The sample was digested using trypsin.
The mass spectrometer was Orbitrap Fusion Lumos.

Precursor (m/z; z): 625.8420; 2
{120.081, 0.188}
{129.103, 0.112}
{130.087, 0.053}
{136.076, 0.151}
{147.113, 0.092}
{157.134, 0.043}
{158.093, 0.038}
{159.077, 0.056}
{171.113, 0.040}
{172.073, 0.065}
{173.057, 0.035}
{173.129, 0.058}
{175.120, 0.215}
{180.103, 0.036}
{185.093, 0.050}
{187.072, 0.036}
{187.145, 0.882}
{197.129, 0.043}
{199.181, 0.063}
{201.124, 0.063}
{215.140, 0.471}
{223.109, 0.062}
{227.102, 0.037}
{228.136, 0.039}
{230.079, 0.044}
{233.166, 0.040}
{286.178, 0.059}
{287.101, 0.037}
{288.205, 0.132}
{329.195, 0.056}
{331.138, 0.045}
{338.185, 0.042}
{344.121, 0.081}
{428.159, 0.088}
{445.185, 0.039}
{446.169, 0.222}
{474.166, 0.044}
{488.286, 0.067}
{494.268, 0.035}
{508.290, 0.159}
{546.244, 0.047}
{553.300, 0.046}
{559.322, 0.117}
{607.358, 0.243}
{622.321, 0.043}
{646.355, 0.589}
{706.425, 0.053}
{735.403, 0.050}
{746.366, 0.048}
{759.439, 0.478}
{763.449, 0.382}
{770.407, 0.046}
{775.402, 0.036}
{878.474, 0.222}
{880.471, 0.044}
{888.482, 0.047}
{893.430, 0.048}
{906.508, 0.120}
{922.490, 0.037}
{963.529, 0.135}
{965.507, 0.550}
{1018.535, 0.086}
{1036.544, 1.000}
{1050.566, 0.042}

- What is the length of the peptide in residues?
  12 residues in total.

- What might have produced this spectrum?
  TLASDGVVGLYR
Conf.: 0.99

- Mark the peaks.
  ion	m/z
imm(Y)	136.076
y1-NH3	158.093
int(AS)	159.077
int(GL)	171.113
y1	175.120
a2	187.145
b2-H2O	197.129
b2	215.140
b3	286.178
y2	338.185
y4	508.290
y5	607.358
y6	706.425
y7	763.449
y8	878.474
y9	965.507
y10-H2O	1018.535
y10	1036.544
Likely interfering peptide: DGNGFISAAELR, 2+, precursor 625.32. Ions: b2 173.057, b3 287.101, y2 288.205, b4 344.121, y4 488.286, y5 559.322, y6 646.355, y7 759.439, y8 906.508, y9 963.529